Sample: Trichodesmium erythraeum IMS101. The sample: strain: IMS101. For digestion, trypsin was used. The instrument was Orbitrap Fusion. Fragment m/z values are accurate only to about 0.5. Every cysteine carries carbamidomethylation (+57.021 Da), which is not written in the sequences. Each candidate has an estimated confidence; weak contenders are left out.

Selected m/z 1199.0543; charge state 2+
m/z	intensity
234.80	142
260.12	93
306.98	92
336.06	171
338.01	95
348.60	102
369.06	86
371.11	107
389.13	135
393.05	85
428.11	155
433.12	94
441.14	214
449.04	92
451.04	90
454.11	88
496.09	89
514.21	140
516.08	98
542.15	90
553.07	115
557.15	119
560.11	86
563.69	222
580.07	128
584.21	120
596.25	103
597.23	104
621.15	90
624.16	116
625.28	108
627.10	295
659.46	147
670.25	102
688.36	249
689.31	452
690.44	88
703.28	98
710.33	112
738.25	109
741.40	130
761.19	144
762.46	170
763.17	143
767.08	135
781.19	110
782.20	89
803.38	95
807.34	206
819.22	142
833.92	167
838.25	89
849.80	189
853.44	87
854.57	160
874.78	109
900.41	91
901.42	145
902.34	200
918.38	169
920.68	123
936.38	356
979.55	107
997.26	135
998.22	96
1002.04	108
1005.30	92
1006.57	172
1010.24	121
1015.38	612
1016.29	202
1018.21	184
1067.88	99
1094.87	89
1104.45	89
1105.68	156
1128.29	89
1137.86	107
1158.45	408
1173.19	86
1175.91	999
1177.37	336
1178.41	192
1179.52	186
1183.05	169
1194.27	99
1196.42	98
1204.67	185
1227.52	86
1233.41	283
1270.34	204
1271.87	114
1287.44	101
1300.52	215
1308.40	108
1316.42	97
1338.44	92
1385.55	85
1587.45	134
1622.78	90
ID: TM[+15.9949]SEGVGELIGEYPDDGEIELK (0.90)
Formula: C102H161N23O41S
Theoretical neutral mass: 2396.0941 Da
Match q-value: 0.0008
Species: Trichodesmium erythraeum
Peak assignments:
y2: 260.12
b3: 336.06
y3: 389.13
b6: 621.15
y6: 688.36
y7: 803.38
b8: 807.34
y8-H2O: 900.41
b9-H2O: 902.34
y8: 918.38
y9 or b10-H2O: 1015.38